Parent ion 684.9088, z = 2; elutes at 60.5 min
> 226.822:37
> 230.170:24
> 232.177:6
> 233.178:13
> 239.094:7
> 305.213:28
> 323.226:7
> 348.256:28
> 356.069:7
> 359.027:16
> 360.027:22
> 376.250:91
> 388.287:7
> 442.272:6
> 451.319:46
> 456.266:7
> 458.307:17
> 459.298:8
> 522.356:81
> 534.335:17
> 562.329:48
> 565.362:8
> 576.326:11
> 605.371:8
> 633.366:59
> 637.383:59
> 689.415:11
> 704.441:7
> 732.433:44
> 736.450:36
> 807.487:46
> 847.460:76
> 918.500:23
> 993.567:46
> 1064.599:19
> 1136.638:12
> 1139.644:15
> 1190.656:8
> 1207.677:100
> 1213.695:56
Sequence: (+304.21)-AWAVDAK(+304.21) (99%)
Mods: a TMTpro tag on the N-terminus and a TMTpro tag on K7
Theoretical neutral mass: 1367.8058 Da
Intensity explained: 64%
Bond coverage: 6 of 6
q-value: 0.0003
Organism: Bdellovibrio bacteriovorus
Precursor neutral mass: 1367.803 Da
Residues the ladder does not order: none
Marked peaks:
* 451.319 = y1+
* 522.356 = y2+
* 637.383 = y3+
* 736.450 = y4+
* 807.487 = y5+
* 993.567 = y6+
* 376.250 = b1+
* 562.329 = b2+
* 633.366 = b3+
* 732.433 = b4+
* 847.460 = b5+
* 918.500 = b6+
* 348.256 = a1+
* 534.335 = a2+
* 605.371 = a3+
* 704.441 = a4+
* 305.213 = intact tag

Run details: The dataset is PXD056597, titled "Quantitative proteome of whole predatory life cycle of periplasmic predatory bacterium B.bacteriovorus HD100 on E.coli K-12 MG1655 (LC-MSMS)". Sample: Bdellovibrio bacteriovorus HD100. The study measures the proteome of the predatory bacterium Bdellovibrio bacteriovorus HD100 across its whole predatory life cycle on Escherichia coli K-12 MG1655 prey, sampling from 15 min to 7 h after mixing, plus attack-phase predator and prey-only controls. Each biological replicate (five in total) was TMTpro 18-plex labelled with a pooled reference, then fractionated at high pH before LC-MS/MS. Sample conditions: strain: HD100 and K-12 MG1655; material: cell pellet; genotype: wild type; medium: Ca/HEPES buffer. The proteins underwent trypsin digestion. The peptides were measured on Orbitrap Fusion Lumos.